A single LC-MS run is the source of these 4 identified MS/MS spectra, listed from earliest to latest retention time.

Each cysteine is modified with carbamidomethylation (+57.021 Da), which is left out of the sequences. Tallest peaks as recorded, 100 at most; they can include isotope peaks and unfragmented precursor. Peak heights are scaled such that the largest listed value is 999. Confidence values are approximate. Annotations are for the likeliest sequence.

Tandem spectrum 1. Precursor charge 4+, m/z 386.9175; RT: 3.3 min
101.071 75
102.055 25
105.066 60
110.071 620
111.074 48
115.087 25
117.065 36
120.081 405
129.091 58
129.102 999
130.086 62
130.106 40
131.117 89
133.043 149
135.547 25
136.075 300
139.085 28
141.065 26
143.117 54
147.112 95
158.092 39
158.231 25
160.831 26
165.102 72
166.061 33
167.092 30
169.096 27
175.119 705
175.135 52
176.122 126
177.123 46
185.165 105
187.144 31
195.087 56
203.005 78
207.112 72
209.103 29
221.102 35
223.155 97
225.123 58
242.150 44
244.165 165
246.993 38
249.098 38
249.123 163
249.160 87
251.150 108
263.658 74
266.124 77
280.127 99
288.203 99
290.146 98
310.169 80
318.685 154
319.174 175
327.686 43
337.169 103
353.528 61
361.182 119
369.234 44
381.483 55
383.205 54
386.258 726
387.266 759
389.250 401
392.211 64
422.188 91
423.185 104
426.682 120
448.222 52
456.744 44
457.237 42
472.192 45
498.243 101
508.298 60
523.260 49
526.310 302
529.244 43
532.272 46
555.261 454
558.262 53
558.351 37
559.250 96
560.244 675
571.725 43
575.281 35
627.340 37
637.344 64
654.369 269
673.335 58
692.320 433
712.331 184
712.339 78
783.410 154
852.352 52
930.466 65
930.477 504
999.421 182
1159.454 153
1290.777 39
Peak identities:
Q immonium 101.071
H immonium 110.071
H immonium M+1 111.074
F immonium 120.081
C(cam) immonium 133.043
y1-NH3 158.092
y1 175.119
y1 M+1 176.122
b2-NH3 225.123
b2 242.150
GHA internal 266.124
y2 290.146
y3 361.182
y7^2 426.682
y4 498.243
y5 555.261
y6 692.320
y7 852.352
y8 999.421
y9 1159.454
Call: LQGSCFCHGHADR (prob. 99%)
Share of listed intensity explained: 30% | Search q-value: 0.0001

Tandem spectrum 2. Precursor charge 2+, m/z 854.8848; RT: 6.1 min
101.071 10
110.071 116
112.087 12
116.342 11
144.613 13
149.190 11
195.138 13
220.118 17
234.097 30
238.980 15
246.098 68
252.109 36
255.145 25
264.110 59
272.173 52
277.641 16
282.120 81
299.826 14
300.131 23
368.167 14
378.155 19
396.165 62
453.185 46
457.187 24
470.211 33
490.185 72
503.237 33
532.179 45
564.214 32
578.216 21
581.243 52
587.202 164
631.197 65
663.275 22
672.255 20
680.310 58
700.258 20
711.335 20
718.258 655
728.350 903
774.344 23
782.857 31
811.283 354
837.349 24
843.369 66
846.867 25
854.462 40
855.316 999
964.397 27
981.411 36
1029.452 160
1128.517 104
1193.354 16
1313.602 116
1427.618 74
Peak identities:
Q immonium 101.071
H immonium 110.071
R-NH3 immonium 112.087
HN internal 252.109
y2-NH3 255.145
b3-H2O 264.110
y2 272.173
b3 282.120
NGQ internal 300.131
a4 368.167
b4-H2O 378.155
b4 396.165
b5 453.185
PQCA internal 457.187
y4 503.237
b6-NH3 564.214
b6 581.243
b7-NH3 663.275
b7 680.310
y6-NH3 711.335
y6 728.350
y13-NH3^2 774.344
y13^2 782.857
y7 843.369
b9-NH3 964.397
b9 981.411
y8 1029.452
y9 1128.517
y11 1313.602
y12 1427.618
Call: GSHNGQVWDPQCAPR (prob. 99%)
Share of listed intensity explained: 46% | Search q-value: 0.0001

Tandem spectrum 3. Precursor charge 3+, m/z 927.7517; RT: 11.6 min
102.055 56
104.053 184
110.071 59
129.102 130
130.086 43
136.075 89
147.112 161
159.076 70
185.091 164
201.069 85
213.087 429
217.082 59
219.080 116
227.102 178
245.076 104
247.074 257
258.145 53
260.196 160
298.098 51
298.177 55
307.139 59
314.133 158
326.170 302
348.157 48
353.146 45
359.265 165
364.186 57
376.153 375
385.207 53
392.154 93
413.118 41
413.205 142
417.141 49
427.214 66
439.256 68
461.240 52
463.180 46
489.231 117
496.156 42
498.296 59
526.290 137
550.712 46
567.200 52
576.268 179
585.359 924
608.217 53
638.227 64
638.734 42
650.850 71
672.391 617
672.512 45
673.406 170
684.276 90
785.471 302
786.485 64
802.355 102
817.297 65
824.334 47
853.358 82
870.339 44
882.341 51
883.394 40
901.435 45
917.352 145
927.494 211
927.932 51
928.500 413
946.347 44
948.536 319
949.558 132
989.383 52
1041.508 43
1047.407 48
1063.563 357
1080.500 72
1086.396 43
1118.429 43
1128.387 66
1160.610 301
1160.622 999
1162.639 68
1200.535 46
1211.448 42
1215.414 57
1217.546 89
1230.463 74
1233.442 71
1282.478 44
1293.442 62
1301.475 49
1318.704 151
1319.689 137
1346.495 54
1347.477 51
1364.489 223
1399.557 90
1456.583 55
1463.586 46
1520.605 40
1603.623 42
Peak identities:
E immonium 102.055
M immonium 104.053
H immonium 110.071
y1-H2O 129.102
y1-NH3 130.086
Y immonium 136.075
y1 147.112
TG internal 159.076
SP internal 185.091
PD internal 213.087
DT internal 217.082
a2 219.080
PE internal 227.102
DE internal 245.076
b2 247.074
VGT internal 258.145
y2 260.196
HC internal 298.098
ISP internal 298.177
TPD internal 314.133
PEV internal 326.170
y3 359.265
YIS internal 364.186
SPEV internal 413.205
PEVL internal 439.256
YISP internal 461.240
PDYI internal 489.231
PDYIS internal 576.268
y5 585.359
b11-H2O^2 638.227
b11-H2O^2 M+1 638.734
y12-H2O^2 650.850
y6 672.391
y7 785.471
b8 917.352
y8 948.536
y9 1063.563
y10 1160.622
b11 1293.442
y12 1318.704
b12-H2O 1346.495
b12 1364.489
b13-CH4SO 1399.557
b14-CH4SO 1456.583
b15-H2O 1603.623
Call: MDETGM[Oxidation]VHCDTAVGTPDYISPEVLK (prob. 98%)
Share of listed intensity explained: 64% | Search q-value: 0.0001

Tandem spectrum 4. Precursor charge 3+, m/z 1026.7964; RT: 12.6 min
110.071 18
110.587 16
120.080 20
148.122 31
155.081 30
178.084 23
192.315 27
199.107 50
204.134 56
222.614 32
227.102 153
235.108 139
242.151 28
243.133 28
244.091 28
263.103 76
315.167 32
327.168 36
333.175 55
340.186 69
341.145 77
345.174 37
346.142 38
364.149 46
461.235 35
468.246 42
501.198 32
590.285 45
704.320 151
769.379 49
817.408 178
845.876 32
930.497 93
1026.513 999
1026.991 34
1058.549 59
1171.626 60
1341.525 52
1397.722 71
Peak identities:
H immonium 110.071
F immonium 120.080
GP internal 155.081
PE-CO internal 199.107
y2 204.134
PE internal 227.102
a2 235.108
LQ internal 242.151
EL internal 243.133
EN internal 244.091
b2 263.103
y3-H2O 315.167
y3 333.175
PEL internal 340.186
PEN internal 341.145
b3-H2O 346.142
b3 364.149
y4 461.235
PELQ internal 468.246
y5 590.285
y6 704.320
y7 817.408
y8 930.497
y9 1058.549
y10 1171.626
b12 1341.525
y12 1397.722
Call: DFTSFSTHNCSGPENPELQILNEQEGK (prob. 99%)
Share of listed intensity explained: 56% | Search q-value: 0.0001

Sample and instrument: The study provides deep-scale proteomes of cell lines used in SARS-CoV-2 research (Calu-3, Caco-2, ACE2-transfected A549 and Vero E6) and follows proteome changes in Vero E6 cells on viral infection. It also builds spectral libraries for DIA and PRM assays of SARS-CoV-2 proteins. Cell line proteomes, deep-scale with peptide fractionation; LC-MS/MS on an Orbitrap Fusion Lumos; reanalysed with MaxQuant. The proteins had been digested by trypsin. These spectra were measured on Orbitrap Fusion Lumos.